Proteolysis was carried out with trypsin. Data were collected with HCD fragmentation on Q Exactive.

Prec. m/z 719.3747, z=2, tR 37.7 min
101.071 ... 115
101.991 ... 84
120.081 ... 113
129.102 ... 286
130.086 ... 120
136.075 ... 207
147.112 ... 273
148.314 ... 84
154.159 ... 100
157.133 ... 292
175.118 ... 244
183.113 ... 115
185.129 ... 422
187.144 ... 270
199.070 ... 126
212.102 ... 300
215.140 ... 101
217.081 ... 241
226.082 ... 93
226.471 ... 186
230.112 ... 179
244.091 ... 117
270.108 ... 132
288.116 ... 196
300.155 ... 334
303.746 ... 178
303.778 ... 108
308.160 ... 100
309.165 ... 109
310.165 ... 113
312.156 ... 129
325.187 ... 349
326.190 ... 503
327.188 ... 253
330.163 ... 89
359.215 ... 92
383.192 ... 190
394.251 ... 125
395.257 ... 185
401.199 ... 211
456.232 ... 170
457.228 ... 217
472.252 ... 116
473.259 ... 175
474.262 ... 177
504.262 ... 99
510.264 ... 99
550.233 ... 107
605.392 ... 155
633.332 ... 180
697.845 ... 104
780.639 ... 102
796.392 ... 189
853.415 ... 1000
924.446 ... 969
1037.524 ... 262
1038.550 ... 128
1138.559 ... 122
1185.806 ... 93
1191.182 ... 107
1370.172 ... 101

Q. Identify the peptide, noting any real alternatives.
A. LADTLAGYTQQTR (90%)

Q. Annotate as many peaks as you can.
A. 101.071 [Q immonium], 136.075 [Y immonium], 157.133 [a2], 175.118 [y1], 185.129 [b2], 270.108 [internal ADT-18], 288.116 [internal ADT], 300.155 [b3], 312.156 [internal DTL-18], 330.163 [internal DTL], 383.192 [b4-18], 401.199 [b4], 510.264 [y9-18^2], 633.332 [y5], 796.392 [y6], 853.415 [y7], 924.446 [y8], 1037.524 [y9]

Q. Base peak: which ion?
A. Ion y7 is the peak at m/z 853.415: the last 7 residues (GYTQQTR), charge 1+.

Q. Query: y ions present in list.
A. y1, y5, y6, y7, y8 and y9.

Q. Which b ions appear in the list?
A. b2, b3 and b4.

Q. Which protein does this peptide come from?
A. Fatty acid synthase (FASN2, M9PB21), residues 2312 to 2324.